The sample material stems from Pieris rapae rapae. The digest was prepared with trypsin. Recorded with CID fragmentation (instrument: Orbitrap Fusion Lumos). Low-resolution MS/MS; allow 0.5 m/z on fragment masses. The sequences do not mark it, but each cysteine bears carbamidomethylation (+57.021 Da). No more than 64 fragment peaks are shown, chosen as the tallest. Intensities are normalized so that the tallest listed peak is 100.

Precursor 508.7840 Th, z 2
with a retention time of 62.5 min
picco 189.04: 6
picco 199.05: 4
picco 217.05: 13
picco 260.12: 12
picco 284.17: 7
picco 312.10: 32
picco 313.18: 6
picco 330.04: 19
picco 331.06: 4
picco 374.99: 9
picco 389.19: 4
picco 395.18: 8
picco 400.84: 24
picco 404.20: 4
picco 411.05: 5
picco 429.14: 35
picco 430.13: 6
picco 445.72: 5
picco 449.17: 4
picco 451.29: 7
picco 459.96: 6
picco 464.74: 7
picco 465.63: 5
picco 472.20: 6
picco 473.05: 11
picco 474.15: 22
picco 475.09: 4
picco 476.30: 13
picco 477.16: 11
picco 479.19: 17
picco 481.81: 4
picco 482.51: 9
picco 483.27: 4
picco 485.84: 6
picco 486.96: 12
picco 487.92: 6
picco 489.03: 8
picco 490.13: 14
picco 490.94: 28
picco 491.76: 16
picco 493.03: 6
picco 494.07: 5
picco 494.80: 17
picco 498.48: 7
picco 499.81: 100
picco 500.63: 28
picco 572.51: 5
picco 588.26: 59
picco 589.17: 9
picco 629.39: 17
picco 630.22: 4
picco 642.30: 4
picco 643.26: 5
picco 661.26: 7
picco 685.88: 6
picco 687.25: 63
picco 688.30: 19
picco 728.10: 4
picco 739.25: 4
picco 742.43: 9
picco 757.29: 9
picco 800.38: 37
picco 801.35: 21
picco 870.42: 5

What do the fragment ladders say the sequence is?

The neutral mass of the precursor (m/z 508.7840, 2+) is 1015.553 Da.

y series, C-terminal end first, starting from the mass of water plus a proton (19.018):
y2 260.12: +241.10 = a gap, perhaps K/Q + L/I
y3 374.99: +114.87 = D
y4 474.15: +99.16 = V
y5 588.26: +114.11 = N
y6 687.25: +98.99 = V
y7 800.38: +113.13 = L/I
The whole peptide (MH+) lies 216.18 above the last y ion, matching a gap, perhaps D + T, or E + S

b-ion ladder, read starting at the N-terminus, from a single proton (1.007):
b2 217.05: +216.04 = a gap, perhaps D + T, or E + S
b3 330.04: +112.99 = L/I
b4 429.14: +99.10 = V
b6 642.30: +213.16 = a gap, perhaps G + R, or N + V
b7 757.29: +114.99 = D
b8 870.42: +113.13 = L/I
MH+ - H2O - last b ion: 128.13 = K/Q

Sequence with mass gaps: (216.04 Da)LVNVDL(K/Q). Each L may be isoleucine.

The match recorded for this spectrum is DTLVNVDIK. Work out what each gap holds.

DT weighs 216.075, for the gap of 216.04.
Its calculated mass is 1015.555 Da, and the precursor gives 1015.553.

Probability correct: 99%
Peak assignments: {"y2": 260.12, "y3": 374.99, "y4": 474.15, "y5": 588.26, "y6": 687.25, "y7": 800.38, "y7++": 400.84, "y8++": 451.29, "b2": 217.05, "b3": 330.04, "b4": 429.14, "b6": 642.30, "b7": 757.29, "b8": 870.42, "b2-H2O": 199.05, "b3-H2O": 312.10, "b4-H2O": 411.05, "b7-H2O": 739.25, "a2": 189.04, "prec-H2O++": 499.81, "b4 13C": 430.13, "y4 13C": 475.09, "y5 13C": 589.17, "y6 13C": 688.30, "y7 13C": 801.35}